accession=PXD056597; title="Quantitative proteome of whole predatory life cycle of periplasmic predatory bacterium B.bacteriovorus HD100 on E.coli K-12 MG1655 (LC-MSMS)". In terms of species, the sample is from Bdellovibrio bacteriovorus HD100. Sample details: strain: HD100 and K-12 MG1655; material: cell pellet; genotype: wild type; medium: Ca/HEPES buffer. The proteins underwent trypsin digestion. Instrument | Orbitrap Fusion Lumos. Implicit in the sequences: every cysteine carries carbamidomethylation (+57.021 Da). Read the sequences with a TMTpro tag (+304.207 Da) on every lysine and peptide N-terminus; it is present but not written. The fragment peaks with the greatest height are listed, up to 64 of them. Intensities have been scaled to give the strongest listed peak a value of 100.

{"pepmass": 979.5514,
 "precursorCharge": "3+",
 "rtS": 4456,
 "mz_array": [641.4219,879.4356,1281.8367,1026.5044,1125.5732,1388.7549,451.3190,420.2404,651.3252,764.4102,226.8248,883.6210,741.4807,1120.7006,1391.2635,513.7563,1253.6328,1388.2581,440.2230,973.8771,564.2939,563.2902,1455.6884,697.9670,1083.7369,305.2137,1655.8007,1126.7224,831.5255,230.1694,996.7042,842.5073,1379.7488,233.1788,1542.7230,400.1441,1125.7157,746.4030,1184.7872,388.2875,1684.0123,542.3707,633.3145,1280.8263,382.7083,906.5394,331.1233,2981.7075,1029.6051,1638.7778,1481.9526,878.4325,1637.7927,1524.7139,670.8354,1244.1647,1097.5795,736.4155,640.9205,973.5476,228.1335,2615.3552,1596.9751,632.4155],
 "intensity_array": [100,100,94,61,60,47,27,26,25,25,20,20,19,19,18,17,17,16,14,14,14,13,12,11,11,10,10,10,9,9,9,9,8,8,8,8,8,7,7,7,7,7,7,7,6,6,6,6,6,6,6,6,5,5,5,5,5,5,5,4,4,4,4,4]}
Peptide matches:
#1 DGSSIDFVQSDSLPTSLKK: 99%
Modified residues: only the fixed ones | Monoisotopic mass: 2935.6324 Da | Error: -0.0 ppm | Intensity explained: 75% | Bonds covered: 17 of 18 | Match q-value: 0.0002 | Protein: Uncharacterized protein (Bd3296, Q6MI73) | Location: 10-28 | Organism: Bdellovibrio bacteriovorus | Residues whose order the peaks leave open: G2-S3
Assignments: y1 (451.3190); y2 (883.6210); y3 (996.7042); y4 (1083.7369); y4(2+) (542.3707); y5 (1184.7872); y6 (1281.8367); y6(2+) (641.4219); y7(2+) (697.9670); y8 (1481.9526); y8(2+) (741.4807); y9 (1596.9751); y10 (1684.0123); y10(2+) (842.5073); y11(2+) (906.5394); y13(2+) (1029.6051); b1 (420.2404); b3 (564.2939); b4 (651.3252); b5 (764.4102); b6 (879.4356); b7 (1026.5044); b8 (1125.5732); b9 (1253.6328); b11 (1455.6884); b12 (1542.7230); b13 (1655.8007); y6-18(2+) (632.4155); b4-18 (633.3145); b5-18 (746.4030); b12-18 (1524.7139); b13-18 (1637.7927); b13-17 (1638.7778); a5 (736.4155); a8 (1097.5795); parent-18(3+) (973.5476); parent-17(3+) (973.8771); int. VQ (228.1335); int. QSD (331.1233); int. PTSLK (831.5255); whole tag (305.2137)